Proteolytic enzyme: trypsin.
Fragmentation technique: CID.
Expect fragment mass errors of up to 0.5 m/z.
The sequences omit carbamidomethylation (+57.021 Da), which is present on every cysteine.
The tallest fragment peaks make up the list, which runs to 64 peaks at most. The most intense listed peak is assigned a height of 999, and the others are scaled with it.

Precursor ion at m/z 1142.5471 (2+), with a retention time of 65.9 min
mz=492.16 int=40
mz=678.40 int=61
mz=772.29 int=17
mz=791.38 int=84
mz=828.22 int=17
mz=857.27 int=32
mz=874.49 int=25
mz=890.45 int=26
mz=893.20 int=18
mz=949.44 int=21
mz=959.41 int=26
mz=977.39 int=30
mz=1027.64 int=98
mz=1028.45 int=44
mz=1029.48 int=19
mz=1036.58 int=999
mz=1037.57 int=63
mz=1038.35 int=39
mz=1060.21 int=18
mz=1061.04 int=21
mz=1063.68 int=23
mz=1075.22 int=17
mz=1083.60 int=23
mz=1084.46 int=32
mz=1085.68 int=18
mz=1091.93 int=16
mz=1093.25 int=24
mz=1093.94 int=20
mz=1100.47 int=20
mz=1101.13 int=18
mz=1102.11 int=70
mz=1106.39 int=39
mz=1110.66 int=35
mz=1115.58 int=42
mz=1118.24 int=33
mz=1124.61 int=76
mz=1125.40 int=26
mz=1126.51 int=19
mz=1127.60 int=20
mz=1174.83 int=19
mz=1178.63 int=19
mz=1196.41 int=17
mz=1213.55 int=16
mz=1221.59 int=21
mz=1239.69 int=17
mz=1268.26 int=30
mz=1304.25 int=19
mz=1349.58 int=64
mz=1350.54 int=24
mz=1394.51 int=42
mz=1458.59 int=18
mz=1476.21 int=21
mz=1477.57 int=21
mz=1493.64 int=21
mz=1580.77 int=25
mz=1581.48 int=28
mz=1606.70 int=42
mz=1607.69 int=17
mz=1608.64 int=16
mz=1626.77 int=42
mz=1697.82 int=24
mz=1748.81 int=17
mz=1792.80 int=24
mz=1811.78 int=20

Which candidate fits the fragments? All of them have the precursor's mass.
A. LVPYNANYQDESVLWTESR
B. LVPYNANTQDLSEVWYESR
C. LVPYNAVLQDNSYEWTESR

LVPYNANYQDESVLWTESR, option A. Matches among the b and y ions: 20 for A, 6 for B and 10 for C.

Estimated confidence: 99%
Labelled peaks: y4 492.16, y5 678.40, y6 791.38, y7 890.45, y8 977.39, y9 1106.39, y10 1221.59, y11 1349.58, y13 1626.77, y14 1697.82, y17++ 1036.58, b7 772.29, b12 1394.51, b13 1493.64, b14 1606.70, b15 1792.80, y8-H2O 959.41, y17-H2O++ 1027.64, y11 isotope 1350.54, b14 isotope 1607.69